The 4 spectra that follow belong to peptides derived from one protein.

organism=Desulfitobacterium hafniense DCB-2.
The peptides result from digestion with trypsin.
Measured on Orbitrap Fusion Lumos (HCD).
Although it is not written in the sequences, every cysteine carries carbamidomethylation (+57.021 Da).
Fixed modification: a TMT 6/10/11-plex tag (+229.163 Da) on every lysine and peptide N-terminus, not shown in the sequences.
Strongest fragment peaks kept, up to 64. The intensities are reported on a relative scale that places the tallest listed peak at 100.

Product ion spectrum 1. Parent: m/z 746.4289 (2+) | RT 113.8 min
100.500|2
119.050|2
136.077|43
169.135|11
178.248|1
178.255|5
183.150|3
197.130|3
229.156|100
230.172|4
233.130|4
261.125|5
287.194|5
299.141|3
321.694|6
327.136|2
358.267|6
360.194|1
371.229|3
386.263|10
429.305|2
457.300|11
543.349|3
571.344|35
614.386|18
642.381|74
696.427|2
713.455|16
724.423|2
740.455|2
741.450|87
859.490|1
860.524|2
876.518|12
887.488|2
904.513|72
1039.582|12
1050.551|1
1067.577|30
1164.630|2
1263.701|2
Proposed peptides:
#1 GVANAVYYPVPL, secure
Annotation:
100.500|2 "n/a"
119.050|2 "n/a"
136.077|43 "imm Y"
169.135|11 "int. PV-28"
178.248|1 "n/a"
178.255|5 "n/a"
183.150|3 "n/a"
197.130|3 "int. PV"
229.156|100 "y2"
230.172|4 "whole tag"
233.130|4 "int. YP-28"
261.125|5 "int. YP"
287.194|5 "b1"
299.141|3 "int. YY-28"
321.694|6 "n/a"
327.136|2 "int. YY"
358.267|6 "a2"
360.194|1 "int. YPV"
371.229|3 "n/a"
386.263|10 "b2"
429.305|2 "a3"
457.300|11 "b3"
543.349|3 "a4"
571.344|35 "b4"
614.386|18 "a5"
642.381|74 "b5"
696.427|2 "n/a"
713.455|16 "a6"
724.423|2 "b6-17"
740.455|2 "n/a"
741.450|87 "b6"
859.490|1 "n/a"
860.524|2 "n/a"
876.518|12 "a7"
887.488|2 "b7-17"
904.513|72 "b7"
1039.582|12 "a8"
1050.551|1 "b8-17"
1067.577|30 "b8"
1164.630|2 "b9"
1263.701|2 "b10"

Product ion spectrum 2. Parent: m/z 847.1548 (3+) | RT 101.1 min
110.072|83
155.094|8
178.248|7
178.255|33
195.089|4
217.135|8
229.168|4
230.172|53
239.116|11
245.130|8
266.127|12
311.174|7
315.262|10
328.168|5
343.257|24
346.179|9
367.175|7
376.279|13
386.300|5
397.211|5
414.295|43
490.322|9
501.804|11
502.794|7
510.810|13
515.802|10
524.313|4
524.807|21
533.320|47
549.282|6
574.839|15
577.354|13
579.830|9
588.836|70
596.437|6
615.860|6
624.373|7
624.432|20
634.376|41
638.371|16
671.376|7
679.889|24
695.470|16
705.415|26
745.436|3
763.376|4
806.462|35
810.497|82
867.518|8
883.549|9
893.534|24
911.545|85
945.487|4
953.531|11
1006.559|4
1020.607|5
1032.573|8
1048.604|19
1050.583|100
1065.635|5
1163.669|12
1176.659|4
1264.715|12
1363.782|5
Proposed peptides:
#1 LAPLADTHQVTLPFTAGSNK, secure
Annotation:
110.072|83 "imm H"
155.094|8 "n/a"
178.248|7 "n/a"
178.255|33 "n/a"
195.089|4 "n/a"
217.135|8 "int. PF-28"
229.168|4 "n/a"
230.172|53 "whole tag"
239.116|11 "int. TH"
245.130|8 "int. PF"
266.127|12 "int. HQ"
311.174|7 "n/a"
315.262|10 "a1"
328.168|5 "int. PFT-18"
343.257|24 "b1"
346.179|9 "int. PFT"
367.175|7 "int. THQ"
376.279|13 "y1"
386.300|5 "a2"
397.211|5 "int. PLAD"
414.295|43 "b2"
490.322|9 "y2"
501.804|11 "n/a"
502.794|7 "n/a"
510.810|13 "n/a"
515.802|10 "b8-18^2+"
524.313|4 "n/a"
524.807|21 "b8^2+"
533.320|47 "n/a"
549.282|6 "n/a"
574.839|15 "n/a"
577.354|13 "y3"
579.830|9 "b9-18^2+"
588.836|70 "b9^2+"
596.437|6 "a4"
615.860|6 "n/a"
624.373|7 "n/a"
624.432|20 "b4"
634.376|41 "y4"
638.371|16 "b10^2+"
671.376|7 "n/a"
679.889|24 "b11-18^2+"
695.470|16 "b5"
705.415|26 "y5"
745.436|3 "b12^2+"
763.376|4 "n/a"
806.462|35 "y6"
810.497|82 "b6"
867.518|8 "n/a"
883.549|9 "a7"
893.534|24 "b7-18"
911.545|85 "b7"
945.487|4 "n/a"
953.531|11 "y7"
1006.559|4 "n/a"
1020.607|5 "a8"
1032.573|8 "y8-18"
1048.604|19 "b8"
1050.583|100 "y8"
1065.635|5 "n/a"
1163.669|12 "y9"
1176.659|4 "b9"
1264.715|12 "y10"
1363.782|5 "y11"

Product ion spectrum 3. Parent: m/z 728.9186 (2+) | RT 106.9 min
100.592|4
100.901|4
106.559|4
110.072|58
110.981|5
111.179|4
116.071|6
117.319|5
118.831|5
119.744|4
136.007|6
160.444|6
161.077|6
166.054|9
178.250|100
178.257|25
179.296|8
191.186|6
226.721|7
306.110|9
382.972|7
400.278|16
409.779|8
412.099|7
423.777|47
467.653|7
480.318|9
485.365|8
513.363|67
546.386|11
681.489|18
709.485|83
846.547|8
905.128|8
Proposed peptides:
#1 GIIPVHIFGQM(+15.99), secure
Annotation:
100.592|4 "n/a"
100.901|4 "n/a"
106.559|4 "n/a"
110.072|58 "imm H"
110.981|5 "n/a"
111.179|4 "n/a"
116.071|6 "n/a"
117.319|5 "n/a"
118.831|5 "n/a"
119.744|4 "n/a"
136.007|6 "n/a"
160.444|6 "n/a"
161.077|6 "n/a"
166.054|9 "y1"
178.250|100 "n/a"
178.257|25 "n/a"
179.296|8 "n/a"
191.186|6 "n/a"
226.721|7 "n/a"
306.110|9 "n/a"
382.972|7 "n/a"
400.278|16 "b2"
409.779|8 "n/a"
412.099|7 "n/a"
423.777|47 "b6^2+"
467.653|7 "n/a"
480.318|9 "b7^2+"
485.365|8 "a3"
513.363|67 "b3"
546.386|11 "n/a"
681.489|18 "a5"
709.485|83 "b5"
846.547|8 "b6"
905.128|8 "n/a"

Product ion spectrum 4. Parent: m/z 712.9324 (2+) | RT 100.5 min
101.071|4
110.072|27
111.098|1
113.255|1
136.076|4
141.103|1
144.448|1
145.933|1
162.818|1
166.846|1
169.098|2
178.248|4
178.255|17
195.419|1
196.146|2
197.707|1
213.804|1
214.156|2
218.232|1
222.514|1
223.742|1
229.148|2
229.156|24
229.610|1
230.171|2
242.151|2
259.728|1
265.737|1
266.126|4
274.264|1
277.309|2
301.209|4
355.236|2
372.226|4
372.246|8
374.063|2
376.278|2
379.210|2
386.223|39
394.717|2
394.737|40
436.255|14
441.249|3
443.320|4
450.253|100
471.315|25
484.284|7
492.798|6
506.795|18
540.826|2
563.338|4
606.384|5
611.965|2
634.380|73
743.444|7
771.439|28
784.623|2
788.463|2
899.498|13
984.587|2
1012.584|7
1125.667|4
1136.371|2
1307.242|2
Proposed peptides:
#1 AAVYHQLLAPL, secure
Annotation:
101.071|4 "imm Q"
110.072|27 "imm H"
111.098|1 "n/a"
113.255|1 "n/a"
136.076|4 "imm Y"
141.103|1 "int. AP-28"
144.448|1 "n/a"
145.933|1 "n/a"
162.818|1 "n/a"
166.846|1 "n/a"
169.098|2 "int. AP"
178.248|4 "n/a"
178.255|17 "n/a"
195.419|1 "n/a"
196.146|2 "n/a"
197.707|1 "n/a"
213.804|1 "n/a"
214.156|2 "int. QL-28"
218.232|1 "n/a"
222.514|1 "n/a"
223.742|1 "n/a"
229.148|2 "n/a"
229.156|24 "y2"
229.610|1 "n/a"
230.171|2 "whole tag"
242.151|2 "int. QL"
259.728|1 "n/a"
265.737|1 "n/a"
266.126|4 "int. HQ"
274.264|1 "n/a"
277.309|2 "n/a"
301.209|4 "b1"
355.236|2 "int. QLL"
372.226|4 "n/a"
372.246|8 "b2"
374.063|2 "n/a"
376.278|2 "n/a"
379.210|2 "int. HQL"
386.223|39 "b5^2+"
394.717|2 "n/a"
394.737|40 "n/a"
436.255|14 "n/a"
441.249|3 "b6-18^2+"
443.320|4 "a3"
450.253|100 "b6^2+"
471.315|25 "b3"
484.284|7 "n/a"
492.798|6 "n/a"
506.795|18 "b7^2+"
540.826|2 "n/a"
563.338|4 "b8^2+"
606.384|5 "a4"
611.965|2 "n/a"
634.380|73 "b4"
743.444|7 "a5"
771.439|28 "b5"
784.623|2 "n/a"
788.463|2 "n/a"
899.498|13 "b6"
984.587|2 "a7"
1012.584|7 "b7"
1125.667|4 "b8"
1136.371|2 "n/a"
1307.242|2 "n/a"

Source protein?
Glutamine--scyllo-inositol transaminase (Dhaf_4493, B8FWJ6).

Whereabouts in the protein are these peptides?
GIIPVHIFGQM (127-137), AAVYHQLLAPL (257-267), LAPLADTHQVTLPFTAGSNK (264-283), GVANAVYYPVPL (307-318).

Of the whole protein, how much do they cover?
50 of 370 residues covered (14%).